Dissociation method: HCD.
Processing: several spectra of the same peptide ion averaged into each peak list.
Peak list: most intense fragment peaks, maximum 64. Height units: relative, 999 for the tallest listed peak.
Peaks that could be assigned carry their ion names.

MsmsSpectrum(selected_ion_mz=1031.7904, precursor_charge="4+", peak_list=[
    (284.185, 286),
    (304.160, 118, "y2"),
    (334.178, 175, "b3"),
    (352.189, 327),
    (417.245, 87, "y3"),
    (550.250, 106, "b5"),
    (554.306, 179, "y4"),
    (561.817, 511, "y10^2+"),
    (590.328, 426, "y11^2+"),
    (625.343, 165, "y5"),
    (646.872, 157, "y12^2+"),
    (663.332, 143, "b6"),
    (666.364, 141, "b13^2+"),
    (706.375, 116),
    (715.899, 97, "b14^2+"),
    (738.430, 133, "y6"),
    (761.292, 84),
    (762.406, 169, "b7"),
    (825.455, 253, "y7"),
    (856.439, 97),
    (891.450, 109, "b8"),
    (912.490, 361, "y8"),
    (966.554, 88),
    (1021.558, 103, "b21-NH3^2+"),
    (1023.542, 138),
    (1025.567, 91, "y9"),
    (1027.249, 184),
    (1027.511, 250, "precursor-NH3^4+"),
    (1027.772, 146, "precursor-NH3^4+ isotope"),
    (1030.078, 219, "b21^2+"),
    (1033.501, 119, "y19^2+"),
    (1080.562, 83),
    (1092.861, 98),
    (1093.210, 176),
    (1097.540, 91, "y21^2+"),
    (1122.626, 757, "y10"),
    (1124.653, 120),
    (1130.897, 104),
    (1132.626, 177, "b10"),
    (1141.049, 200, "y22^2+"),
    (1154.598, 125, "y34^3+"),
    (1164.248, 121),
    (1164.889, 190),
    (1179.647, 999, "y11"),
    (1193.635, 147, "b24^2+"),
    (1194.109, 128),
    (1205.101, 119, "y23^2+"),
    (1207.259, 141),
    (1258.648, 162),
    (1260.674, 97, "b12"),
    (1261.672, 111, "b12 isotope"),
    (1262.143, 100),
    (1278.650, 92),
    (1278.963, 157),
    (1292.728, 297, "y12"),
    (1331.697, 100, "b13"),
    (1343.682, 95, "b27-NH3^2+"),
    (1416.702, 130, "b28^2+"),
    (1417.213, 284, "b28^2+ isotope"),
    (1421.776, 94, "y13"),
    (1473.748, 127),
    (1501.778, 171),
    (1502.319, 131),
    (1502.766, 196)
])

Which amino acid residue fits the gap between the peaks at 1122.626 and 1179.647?
Observed difference: 57.021. Matching residue: glycine (G). Residue mass: 57.021.

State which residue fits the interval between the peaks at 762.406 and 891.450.
A difference of 129.044 is observed; it matches glutamate (E), residue mass 129.043.

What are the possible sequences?
GIYDTLVEKLGAAVATLKSGAPDDESTELGPLSSLAHLER
Assignment confidence: confident
Runners-up: n/a